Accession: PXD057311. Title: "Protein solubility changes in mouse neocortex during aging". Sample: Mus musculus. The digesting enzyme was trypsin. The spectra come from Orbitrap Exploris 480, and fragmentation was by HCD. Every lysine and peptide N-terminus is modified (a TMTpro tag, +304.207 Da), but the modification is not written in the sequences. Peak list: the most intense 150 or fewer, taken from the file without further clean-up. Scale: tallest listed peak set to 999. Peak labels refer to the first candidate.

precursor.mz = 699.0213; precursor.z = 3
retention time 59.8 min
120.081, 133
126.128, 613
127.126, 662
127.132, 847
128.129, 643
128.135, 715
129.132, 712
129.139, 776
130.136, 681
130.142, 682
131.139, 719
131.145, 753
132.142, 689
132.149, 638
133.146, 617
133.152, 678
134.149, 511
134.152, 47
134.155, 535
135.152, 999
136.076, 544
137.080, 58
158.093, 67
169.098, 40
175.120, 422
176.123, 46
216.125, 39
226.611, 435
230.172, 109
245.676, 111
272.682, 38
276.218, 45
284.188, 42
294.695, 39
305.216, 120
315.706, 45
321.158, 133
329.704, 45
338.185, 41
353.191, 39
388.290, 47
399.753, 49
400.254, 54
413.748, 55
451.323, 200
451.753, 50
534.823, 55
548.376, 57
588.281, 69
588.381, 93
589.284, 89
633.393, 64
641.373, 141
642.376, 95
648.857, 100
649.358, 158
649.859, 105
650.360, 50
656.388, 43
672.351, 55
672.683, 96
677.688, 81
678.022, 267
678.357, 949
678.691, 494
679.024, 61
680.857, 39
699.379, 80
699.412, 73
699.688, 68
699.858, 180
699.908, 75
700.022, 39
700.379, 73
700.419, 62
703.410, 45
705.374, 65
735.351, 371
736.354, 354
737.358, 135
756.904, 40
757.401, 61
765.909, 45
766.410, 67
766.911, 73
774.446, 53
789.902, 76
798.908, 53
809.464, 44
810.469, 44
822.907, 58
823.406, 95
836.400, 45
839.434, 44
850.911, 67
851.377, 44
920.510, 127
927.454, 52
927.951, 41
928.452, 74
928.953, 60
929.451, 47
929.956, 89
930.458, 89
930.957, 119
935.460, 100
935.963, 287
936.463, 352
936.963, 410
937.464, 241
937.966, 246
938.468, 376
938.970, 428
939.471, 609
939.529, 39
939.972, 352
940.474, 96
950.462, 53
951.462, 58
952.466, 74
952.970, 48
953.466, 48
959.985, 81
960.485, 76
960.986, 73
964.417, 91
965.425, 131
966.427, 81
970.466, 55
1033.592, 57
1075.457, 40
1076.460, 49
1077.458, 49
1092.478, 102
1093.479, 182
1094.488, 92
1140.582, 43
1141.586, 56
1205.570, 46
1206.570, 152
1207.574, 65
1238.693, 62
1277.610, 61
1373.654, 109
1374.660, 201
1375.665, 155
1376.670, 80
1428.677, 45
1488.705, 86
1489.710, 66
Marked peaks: 175.120 = y1; 338.185 = y2; 588.281 = y4; 735.351 = y5; 964.417 = y7; 1092.478 = y8; 1205.570 = y9; 1373.654 = y11; 680.857 = b9++; 158.093 = y1-NH3; 321.158 = y2-NH3; 1075.457 = y8-NH3; 705.374 = b3-NH3; 353.191 = b3-NH3++; 952.466 = b13-NH3++; 677.688 = precursor-CH4SO+++; 120.081 = imm F; 136.076 = imm Y; 305.216 = tag ion; 126.128 = reporter ion; 127.126 = reporter ion; 127.132 = reporter ion; 128.129 = reporter ion; 128.135 = reporter ion; 129.132 = reporter ion; 129.139 = reporter ion; 130.136 = reporter ion; 130.142 = reporter ion; 131.139 = reporter ion; 131.145 = reporter ion; 132.142 = reporter ion; 132.149 = reporter ion; 133.146 = reporter ion; 133.152 = reporter ion; 134.149 = reporter ion; 134.152 = reporter ion; 134.155 = reporter ion; 135.152 = reporter ion; 137.080 = imm Y isotope; 176.123 = y1 isotope; 736.354 = y5 isotope; 737.358 = y5 2nd isotope; 952.970 = b13-NH3++ isotope; 953.466 = b13-NH3++ 2nd isotope; 1076.460 = y8-NH3 isotope; 1077.458 = y8-NH3 2nd isotope
Shortlist:
1. M[+15.9949]RNPAIQNDFSYYR (confidence 0.99)
Modified residues: oxidation on M1; Monoisotopic mass: 2094.0277 Da; Precursor mass error: +6.8 ppm; Explained intensity: 56%; Bond coverage: 8 of 13; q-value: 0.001; Source protein: CYFIP-related Rac1 interactor A (Cyria, Q8BHZ0); Species: Mus musculus; Observed mass: 2094.042 Da